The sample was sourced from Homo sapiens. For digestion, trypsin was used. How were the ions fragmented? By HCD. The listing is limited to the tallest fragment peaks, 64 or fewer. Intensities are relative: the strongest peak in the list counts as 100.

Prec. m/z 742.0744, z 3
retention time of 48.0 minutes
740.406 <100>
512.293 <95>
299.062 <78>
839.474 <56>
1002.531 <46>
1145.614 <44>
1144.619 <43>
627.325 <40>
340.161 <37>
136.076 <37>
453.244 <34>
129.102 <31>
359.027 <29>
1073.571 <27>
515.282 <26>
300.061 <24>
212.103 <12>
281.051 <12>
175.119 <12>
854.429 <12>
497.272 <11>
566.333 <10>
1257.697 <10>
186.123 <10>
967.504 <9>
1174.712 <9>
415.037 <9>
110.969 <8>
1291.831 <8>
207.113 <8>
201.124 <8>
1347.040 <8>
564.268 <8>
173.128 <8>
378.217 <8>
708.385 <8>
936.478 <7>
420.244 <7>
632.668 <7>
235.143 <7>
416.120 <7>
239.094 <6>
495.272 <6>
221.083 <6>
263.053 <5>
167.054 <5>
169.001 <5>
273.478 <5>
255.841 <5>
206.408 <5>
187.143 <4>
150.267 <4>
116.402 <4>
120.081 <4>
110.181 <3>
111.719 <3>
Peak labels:
immonium Y	136.076
TV-CO internal	173.128
y1	175.119
b2	186.123
TV internal	201.124
PN internal	212.103
PNQ internal	340.161
y7++	420.244
PNQL internal	453.244
y4-NH3	495.272
b5-H2O	497.272
y4	512.293
b5	515.282
PNQLI internal	566.333
y5	627.325
y6	740.406
y7	839.474
b8	854.429
y8	1002.531
y9	1073.571
y10	1144.619
y10 13C	1145.614
y11	1257.697
Likeliest peptide: GKTVEPNQLIAAYVIDTHVR
Reliability: 99%
PTMs: none
Theoretical neutral mass: 2223.2012 Da
Share of listed intensity explained: 66%
Bond coverage: 12 of 19
Neutral mass: 2223.201 Da